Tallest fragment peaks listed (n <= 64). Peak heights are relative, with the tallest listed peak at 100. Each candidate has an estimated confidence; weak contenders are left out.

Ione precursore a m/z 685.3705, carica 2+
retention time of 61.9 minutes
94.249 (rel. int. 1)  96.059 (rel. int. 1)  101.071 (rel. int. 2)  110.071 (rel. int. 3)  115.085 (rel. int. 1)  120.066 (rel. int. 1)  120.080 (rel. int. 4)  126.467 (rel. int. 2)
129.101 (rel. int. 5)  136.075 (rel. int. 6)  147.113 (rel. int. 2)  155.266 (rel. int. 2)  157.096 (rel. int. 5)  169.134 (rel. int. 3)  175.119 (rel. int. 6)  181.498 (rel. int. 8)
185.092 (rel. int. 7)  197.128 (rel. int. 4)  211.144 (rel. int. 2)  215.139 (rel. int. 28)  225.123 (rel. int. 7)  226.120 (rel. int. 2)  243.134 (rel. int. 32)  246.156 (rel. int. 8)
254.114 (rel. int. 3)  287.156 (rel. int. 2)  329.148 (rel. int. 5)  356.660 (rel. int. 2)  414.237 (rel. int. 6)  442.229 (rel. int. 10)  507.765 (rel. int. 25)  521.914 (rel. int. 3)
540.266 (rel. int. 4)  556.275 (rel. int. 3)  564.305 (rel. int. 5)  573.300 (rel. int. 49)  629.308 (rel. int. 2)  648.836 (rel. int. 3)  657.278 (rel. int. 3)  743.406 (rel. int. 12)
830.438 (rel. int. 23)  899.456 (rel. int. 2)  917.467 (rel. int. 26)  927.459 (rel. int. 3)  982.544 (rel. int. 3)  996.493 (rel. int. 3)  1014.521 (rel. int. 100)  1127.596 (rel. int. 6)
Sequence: ELLPSSGIPTEAR 99%
Molecular formula: C59H100N16O21 | Source protein: Uncharacterized protein (TGME49_297890, S8GUD6) | Position in protein: 655-667 | Neutral mass: 1368.726 Da | Order not fixed by the main ion series: E1-L2, G7-I8, P9-E11
Peak labels: PS-28 internal = 157.096; y1 = 175.119; PS internal = 185.092; LP internal = 211.144; a2 = 215.139; b2-18 = 225.123; b2 = 243.134; y2 = 246.156; PSSG internal = 329.148; PSSGI internal = 442.229; y10^2+ = 507.765; y5-17 = 556.275; y11^2+ = 564.305; y5 = 573.300; y7 = 743.406; y8 = 830.438; y9-18 = 899.456; y9 = 917.467; y10 = 1014.521; y11 = 1127.596

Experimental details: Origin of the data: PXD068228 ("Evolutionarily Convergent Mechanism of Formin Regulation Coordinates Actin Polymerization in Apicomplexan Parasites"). Material from Toxoplasma gondii ME49 was analysed. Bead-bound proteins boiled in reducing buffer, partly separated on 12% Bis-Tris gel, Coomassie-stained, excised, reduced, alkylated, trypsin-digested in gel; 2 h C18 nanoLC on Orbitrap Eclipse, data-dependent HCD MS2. Experimental condition: strain: ME49; extract: in-gel tryptic digest. Digestion of the proteins employed trypsin. Mass spectrometer used: Orbitrap Eclipse.